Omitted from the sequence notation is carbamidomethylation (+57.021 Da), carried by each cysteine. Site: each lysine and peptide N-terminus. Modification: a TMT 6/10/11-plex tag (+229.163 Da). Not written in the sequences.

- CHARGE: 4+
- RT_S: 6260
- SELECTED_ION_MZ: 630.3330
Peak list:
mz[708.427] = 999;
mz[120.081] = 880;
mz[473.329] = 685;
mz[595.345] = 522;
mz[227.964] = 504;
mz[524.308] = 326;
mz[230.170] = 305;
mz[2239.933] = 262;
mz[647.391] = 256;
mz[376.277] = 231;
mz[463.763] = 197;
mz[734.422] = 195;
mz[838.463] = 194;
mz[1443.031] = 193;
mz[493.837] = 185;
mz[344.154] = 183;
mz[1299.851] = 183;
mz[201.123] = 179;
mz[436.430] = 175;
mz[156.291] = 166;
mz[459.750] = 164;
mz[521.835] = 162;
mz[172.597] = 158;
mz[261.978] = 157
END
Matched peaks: 376.277 -> y1, 473.329 -> y2, 647.391 -> y4, 734.422 -> y5, 524.308 -> b2, 595.345 -> b3, 708.427 -> b4, 201.123 -> int. SL, 120.081 -> immonium F, 230.170 -> intact tag
Ranked matches:
1. FFALFDSLEDEQISSSPK	90%
Modified residues: only the fixed ones; Chemical formula: C110[13C]8H178N22[15N]2O36; Calculated monoisotopic mass: 2517.3045 Da; Mass error: -0.6 ppm; Explained intensity: 61%; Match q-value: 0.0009; Protein's organism: Drosophila melanogaster; Measured neutral mass: 2517.303 Da; Residues whose order the peaks leave open: F1-F2, F5-I13

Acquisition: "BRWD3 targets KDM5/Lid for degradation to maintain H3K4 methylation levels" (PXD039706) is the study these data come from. The sample was taken from Drosophila melanogaster. Experimental condition: material: embryos; time: 18-24 h after egg laying; extract: anti-HA immunoprecipitation; mixed conditions: BRWD3-HA IP and Oregon-R control IP, 3 replicates each. Protease for the digest: trypsin. Data were collected with HCD fragmentation on Orbitrap Fusion.